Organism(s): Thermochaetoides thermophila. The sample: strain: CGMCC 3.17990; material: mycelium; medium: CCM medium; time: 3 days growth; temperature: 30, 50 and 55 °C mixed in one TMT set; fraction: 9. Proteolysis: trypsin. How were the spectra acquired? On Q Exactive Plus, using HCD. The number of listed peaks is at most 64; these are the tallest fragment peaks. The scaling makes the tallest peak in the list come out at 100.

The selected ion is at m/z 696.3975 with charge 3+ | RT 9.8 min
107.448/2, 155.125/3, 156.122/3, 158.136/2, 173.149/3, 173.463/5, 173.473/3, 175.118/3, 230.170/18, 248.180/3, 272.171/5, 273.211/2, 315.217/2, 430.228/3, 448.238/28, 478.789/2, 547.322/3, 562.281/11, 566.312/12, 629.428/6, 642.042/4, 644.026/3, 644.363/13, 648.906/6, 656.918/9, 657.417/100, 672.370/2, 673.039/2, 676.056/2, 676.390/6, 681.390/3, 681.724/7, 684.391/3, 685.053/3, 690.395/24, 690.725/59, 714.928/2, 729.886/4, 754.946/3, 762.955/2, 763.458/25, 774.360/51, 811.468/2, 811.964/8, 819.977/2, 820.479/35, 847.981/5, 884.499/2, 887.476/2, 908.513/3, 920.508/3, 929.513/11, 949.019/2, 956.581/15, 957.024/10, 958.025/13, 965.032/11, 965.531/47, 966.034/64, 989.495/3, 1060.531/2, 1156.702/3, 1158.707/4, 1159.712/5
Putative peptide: (+229.16)-W(+31.99)NPDK(+229.16)PTEK(+229.16)PR
P(correct): 0.90
Close rivals: none in contention
Modified residues: a TMT 6/10/11-plex tag on the N-terminus, dioxidation on W1, a TMT 6/10/11-plex tag on K5 and a TMT 6/10/11-plex tag on K9
Formula: C85[13C]12H154N21[15N]3O26
Monoisotopic mass: 2086.1780 Da
Mass error: -3.5 ppm
Bond coverage: 8 of 10
Protein's organism: Chaetomium thermophilum
Annotation: 175.12 = y1, 230.17 = intact tag, 272.17 = y2, 315.22 = y3++, 448.24 = b1, 478.79 = y6++, 547.32 = y10+++, 562.28 = b2, 566.31 = b5++, 629.43 = y3, 648.91 = y7-NH3++, 657.42 = y7++, 684.39 = int NPDK(+229.16), 690.40 = prec-H2O+++, 690.73 = prec-NH3+++, 714.93 = y8++, 729.89 = b8++, 754.95 = y9-NH3++, 763.46 = y9++, 774.36 = b4, 811.47 = y10-H2O++, 811.96 = y10-NH3++, 820.48 = y10++, 908.51 = b9++